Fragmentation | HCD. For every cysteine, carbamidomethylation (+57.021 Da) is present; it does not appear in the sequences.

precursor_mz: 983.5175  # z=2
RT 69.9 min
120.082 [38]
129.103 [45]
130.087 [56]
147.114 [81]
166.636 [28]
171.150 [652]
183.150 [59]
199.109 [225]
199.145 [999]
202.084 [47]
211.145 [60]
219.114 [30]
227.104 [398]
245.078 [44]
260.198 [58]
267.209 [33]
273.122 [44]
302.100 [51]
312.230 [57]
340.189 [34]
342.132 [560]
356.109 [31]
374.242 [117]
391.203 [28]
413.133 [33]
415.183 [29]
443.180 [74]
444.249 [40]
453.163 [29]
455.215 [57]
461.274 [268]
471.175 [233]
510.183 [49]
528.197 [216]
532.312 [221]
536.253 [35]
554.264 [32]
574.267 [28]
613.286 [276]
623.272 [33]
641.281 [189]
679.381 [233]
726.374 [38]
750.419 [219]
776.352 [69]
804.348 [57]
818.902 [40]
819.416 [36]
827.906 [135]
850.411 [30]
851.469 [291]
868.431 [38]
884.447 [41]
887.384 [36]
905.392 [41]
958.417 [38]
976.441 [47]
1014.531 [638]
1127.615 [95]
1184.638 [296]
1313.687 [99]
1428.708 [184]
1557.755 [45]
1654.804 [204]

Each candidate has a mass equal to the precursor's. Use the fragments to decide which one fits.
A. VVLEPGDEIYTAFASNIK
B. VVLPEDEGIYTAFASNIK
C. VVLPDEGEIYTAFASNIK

VVLPEDEGIYTAFASNIK, listed as B.

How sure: almost certain, 99%
Ions assigned: 120.082 (imm(F)) | 129.103 (y(1)-H2O) | 130.087 (y(1)-NH3) | 147.114 (y(1)) | 171.150 (a(2)) | 183.150 (LP-CO internal) | 199.109 (PE-CO internal) | 199.145 (b(2)) | 202.084 (SN internal) | 211.145 (LP internal) | 219.114 (AF internal) | 227.104 (PE internal) | 245.078 (ED internal) | 260.198 (y(2)) | 273.122 (ASN internal) | 302.100 (DEG internal) | 312.230 (b(3)) | 340.189 (LPE internal) | 342.132 (PED internal) | 374.242 (y(3)) | 391.203 (TAFA internal) | 415.183 (DEGI internal) | 444.249 (y(4)-NH3) | 455.215 (LPED internal) | 461.274 (y(4)) | 471.175 (PEDE internal) | 528.197 (PEDEG internal) | 532.312 (y(5)) | 641.281 (PEDEGI internal) | 679.381 (y(6)) | 750.419 (y(7)) | 818.902 (y(15)-H2O²⁺) | 827.906 (y(15)²⁺) | 851.469 (y(8)) | 884.447 (y(16)²⁺) | 1014.531 (y(9)) | 1127.615 (y(10)) | 1184.638 (y(11)) | 1313.687 (y(12)) | 1428.708 (y(13)) | 1557.755 (y(14)) | 1654.804 (y(15))